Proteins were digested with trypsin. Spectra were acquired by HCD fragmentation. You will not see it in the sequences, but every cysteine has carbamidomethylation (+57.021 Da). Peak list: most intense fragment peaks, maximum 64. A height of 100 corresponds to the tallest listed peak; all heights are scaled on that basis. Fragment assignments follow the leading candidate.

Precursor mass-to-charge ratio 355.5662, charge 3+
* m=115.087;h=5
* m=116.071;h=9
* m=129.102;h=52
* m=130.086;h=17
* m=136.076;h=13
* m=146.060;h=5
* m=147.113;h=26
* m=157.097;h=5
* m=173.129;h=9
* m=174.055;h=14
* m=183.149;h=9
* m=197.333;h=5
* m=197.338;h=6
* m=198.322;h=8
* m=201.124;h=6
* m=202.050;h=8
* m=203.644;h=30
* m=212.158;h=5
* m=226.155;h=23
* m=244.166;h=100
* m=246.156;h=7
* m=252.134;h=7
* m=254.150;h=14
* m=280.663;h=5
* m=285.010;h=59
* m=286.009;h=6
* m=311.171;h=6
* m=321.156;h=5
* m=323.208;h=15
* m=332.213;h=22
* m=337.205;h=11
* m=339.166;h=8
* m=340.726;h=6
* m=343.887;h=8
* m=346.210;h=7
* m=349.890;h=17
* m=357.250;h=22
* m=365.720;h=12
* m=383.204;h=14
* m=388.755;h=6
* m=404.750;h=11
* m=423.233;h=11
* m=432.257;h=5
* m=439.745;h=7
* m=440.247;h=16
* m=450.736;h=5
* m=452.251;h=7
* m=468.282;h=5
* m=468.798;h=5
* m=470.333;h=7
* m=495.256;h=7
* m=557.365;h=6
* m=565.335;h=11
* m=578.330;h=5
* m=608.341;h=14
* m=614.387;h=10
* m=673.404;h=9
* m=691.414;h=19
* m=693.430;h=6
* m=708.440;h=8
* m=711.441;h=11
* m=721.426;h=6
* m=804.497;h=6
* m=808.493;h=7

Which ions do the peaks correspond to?
147.113 y1 +K | 244.166 y2 +P | 357.250 y3 +L | 470.333 y4 +L | 557.365 y5 +S | 614.387 y6 +G | 711.441 y7 +P | 808.493 y8 +P | 404.750 y8 2+ | 468.798 y9 2+ +K | 129.102 b2 2+ +KK | 226.155 b4 2+ +PP | 708.440 b7 +GSL | 130.086 y1-NH3 | 693.430 y7-H2O | 578.330 b6-NH3 | 691.414 b7-NH3 | 346.210 b7-NH3 2+ | 804.497 b8-NH3 | 349.890 prec-NH3 3+ | 173.129 int SL-CO | 201.124 int SL | 252.134 int PPG | 323.208 int KPP | 339.166 int PPGS | 452.251 int PPGSL | 468.282 int PGSLL | 565.335 int PPGSLL

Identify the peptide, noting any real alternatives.
KKPPGSLLPK (prob. 99%)

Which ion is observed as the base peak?
mz=244.166; ion=y2; description=the last 2 residues (PK), charge 1+

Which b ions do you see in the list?
b2, b4 and b7.